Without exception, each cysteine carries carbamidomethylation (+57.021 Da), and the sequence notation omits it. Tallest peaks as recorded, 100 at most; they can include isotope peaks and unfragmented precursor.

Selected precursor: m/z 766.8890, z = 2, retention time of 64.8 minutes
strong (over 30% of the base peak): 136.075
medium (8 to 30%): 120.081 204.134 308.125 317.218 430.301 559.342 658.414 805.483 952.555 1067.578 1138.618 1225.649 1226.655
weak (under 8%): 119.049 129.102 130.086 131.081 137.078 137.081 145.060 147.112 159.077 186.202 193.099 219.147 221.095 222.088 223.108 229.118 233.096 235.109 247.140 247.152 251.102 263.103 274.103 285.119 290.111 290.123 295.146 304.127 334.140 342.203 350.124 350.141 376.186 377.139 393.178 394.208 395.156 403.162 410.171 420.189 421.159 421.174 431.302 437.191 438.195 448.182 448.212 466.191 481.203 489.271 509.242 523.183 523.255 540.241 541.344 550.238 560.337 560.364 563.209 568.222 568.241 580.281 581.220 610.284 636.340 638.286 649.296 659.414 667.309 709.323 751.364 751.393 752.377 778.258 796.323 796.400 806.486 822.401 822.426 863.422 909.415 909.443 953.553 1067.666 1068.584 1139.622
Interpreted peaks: 147.11 (y1), 204.13 (y2), 317.22 (y3), 430.30 (y4), 559.34 (y5), 658.41 (y6), 805.48 (y7), 952.56 (y8), 1067.58 (y9), 1138.62 (y10), 1225.65 (y11), 145.06 (b2), 308.13 (b3), 395.16 (b4), 466.19 (b5), 581.22 (b6), 129.10 (y1-H2O), 130.09 (y1-NH3), 290.11 (b3-H2O), 448.18 (b5-H2O), 563.21 (b6-H2O), 438.20 (a5), 131.08 (int SA-CO), 159.08 (int SA), 193.10 (int GY-CO), 219.15 (int FV-CO), 221.10 (int GY), 223.11 (int YS-CO), 229.12 (int VE), 233.10 (int YS-H2O), 235.11 (int DF-CO), 247.14 (int FV), 251.10 (int YS), 263.10 (int DF), 274.10 (int SAD), 295.15 (int FF), 334.14 (int ADF), 342.20 (int VEL), 376.19 (int FVE), 394.21 (int FFV), 410.17 (int DFF), 421.17 (int SADF), 481.20 (int ADFF), 489.27 (int FVEL), 509.24 (int DFFV), 523.26 (int FFVE), 120.08 (F immonium), 136.08 (Y immonium), 137.08 (Y immonium isotope), 137.08 (Y immonium isotope), 431.30 (y4 isotope), 560.34 (y5 isotope), 659.41 (y6 isotope), 806.49 (y7 isotope), 953.55 (y8 isotope), 1068.58 (y9 isotope), 1139.62 (y10 isotope), 1226.66 (y11 isotope)
Top candidate: SGYSADFFVELLGK [confident]
PTMs: none | Calculated mass: 1531.7559 Da | Mass error: +4.9 ppm | Intensity explained: 81% | Bonds covered: 12 of 13

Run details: Sample organism: Vitis vinifera. Sample details: material: leaf apoplastic fluid; extract: apoplastic proteins, methanol/ammonium acetate precipitated, in-gel trypsin digest. enzyme=trypsin. What were the spectra measured on? TripleTOF 6600.